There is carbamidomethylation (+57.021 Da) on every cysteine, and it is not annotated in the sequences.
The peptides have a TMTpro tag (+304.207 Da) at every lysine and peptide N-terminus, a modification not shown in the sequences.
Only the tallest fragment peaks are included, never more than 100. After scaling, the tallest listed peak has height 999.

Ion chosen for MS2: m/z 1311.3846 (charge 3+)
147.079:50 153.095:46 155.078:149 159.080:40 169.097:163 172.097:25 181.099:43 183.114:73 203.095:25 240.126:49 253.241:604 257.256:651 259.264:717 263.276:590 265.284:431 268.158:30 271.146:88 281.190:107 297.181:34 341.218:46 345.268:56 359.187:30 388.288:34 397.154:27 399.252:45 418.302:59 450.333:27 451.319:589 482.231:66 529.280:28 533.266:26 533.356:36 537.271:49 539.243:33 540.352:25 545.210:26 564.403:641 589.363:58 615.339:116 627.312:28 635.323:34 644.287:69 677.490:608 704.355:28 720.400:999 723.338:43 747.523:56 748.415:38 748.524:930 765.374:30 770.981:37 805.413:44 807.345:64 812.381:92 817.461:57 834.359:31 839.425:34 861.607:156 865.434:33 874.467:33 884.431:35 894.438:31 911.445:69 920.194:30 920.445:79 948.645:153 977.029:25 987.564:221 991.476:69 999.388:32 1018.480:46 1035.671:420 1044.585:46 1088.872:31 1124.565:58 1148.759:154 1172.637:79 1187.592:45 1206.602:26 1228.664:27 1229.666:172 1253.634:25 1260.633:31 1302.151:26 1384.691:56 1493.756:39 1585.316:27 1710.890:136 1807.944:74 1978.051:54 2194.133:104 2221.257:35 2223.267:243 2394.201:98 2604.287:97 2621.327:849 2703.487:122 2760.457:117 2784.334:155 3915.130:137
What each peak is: 451.319 = y1 +K | 564.403 = y2 +L | 677.490 = y3 +L | 748.524 = y4 +A | 861.607 = y5 +L | 948.645 = y6 +S | 1035.671 = y7 +S | 1148.759 = y8 +I | 2703.487 = y23 | 2760.457 = y24 +G | 418.302 = b1 +L | 589.363 = b4 +GGG | 720.400 = b5 +M | 817.461 = b6 +P | 874.467 = b7 +G | 987.564 = b8 +L | 1044.585 = b9 +G | 1172.637 = b10 +Q | 1229.666 = b11 +G | 1710.890 = b16 | 1807.944 = b17 +P | 1978.051 = b19 +AV | 2194.133 = b21 +DT | 2394.201 = b23 +AE | 2621.327 = b25 +QV | 2784.334 = b26 +Y | 2604.287 = b25-17 | 169.097 = AP internal
Peptide: LGGGMPGLGQGPPTDAPAVDTAEQVYISSLALLK
Probability: 99%
Not ruled out: none found
Calculated monoisotopic mass: 3931.1262 Da
From protein: 26S proteasome non-ATPase regulatory subunit 14 (Psmd14, G3I179)
Position in protein: 7-40
Organism: Cricetulus griseus
Order not fixed by the main ion series: P12-A16, A18-V19, D20-T21, A22-E23, Q24-V25

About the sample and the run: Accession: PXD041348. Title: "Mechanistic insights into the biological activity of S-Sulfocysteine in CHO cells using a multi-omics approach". The sample derives from Cricetulus griseus. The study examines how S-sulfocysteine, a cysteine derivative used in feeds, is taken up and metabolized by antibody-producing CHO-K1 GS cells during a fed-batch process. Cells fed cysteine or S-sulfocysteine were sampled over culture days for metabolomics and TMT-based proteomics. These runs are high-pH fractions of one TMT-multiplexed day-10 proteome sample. Sample details: run type: fraction series; strain: CHO-K1 GS; material: cells; extract: tryptic peptides, high pH reversed-phase fraction; fraction: fraction 4. Proteolysis: trypsin. Measured on timsTOF Pro.